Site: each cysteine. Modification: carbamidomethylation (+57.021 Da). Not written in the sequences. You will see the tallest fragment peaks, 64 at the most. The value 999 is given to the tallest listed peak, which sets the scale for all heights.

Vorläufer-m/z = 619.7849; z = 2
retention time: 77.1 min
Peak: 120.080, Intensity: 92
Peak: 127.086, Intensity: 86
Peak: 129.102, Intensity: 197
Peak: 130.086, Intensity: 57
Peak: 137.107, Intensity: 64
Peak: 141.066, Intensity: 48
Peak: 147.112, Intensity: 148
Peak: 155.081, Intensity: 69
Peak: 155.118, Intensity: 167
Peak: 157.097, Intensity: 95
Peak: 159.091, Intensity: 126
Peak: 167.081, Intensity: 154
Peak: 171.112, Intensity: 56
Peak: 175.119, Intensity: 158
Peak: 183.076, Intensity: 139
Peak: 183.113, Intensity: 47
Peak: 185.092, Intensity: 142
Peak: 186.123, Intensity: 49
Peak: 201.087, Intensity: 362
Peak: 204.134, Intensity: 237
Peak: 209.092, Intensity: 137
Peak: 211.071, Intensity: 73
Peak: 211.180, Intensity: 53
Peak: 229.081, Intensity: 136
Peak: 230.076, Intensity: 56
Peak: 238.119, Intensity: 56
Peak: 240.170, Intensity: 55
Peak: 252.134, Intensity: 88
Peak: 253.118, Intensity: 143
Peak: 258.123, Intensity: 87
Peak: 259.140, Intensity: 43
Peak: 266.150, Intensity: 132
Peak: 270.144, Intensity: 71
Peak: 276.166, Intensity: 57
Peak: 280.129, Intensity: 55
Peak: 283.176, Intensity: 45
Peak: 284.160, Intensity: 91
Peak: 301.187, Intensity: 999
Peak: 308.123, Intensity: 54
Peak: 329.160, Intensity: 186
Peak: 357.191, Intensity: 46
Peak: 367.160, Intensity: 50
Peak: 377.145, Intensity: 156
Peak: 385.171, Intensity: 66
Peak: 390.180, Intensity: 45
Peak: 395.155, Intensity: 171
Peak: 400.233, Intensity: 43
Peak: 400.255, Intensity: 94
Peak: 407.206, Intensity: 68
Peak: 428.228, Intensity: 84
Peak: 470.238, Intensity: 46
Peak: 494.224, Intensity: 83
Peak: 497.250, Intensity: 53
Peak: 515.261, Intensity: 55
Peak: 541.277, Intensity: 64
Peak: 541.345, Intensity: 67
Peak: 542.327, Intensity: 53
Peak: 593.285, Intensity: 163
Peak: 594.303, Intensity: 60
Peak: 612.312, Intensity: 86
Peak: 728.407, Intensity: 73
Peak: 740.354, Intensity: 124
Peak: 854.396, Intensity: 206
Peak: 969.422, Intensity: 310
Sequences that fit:
* (+26)-DKDNFWMTR, 85%
Error: +0.2 ppm; Share of listed intensity explained: 27%; Bonds covered: 7 of 8; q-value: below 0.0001; Order not fixed by the main ion series: D1-K2
Peaks accounted for:
- y7, 969.42
- y6, 854.40
- y4, 593.29
- y1, 175.12
- int DNF, 377.15
- b2-NH3, 253.12
- imm W, 159.09
- y5, 740.35
- imm F, 120.08
- b2-H2O, 252.13
- b2, 270.14
- y3, 407.21
- b3, 385.17
- y2, 276.17
- b3-H2O, 367.16
- y3-NH3, 390.18
- y2-NH3, 259.14

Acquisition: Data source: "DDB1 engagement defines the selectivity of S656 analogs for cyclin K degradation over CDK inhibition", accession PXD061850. The sample was obtained from Homo sapiens. Conditions of this sample: strain: OCI-AML5; material: cells. Digestion of the proteins employed trypsin. Fragmentation was carried out by HCD, with Q Exactive HF as the instrument.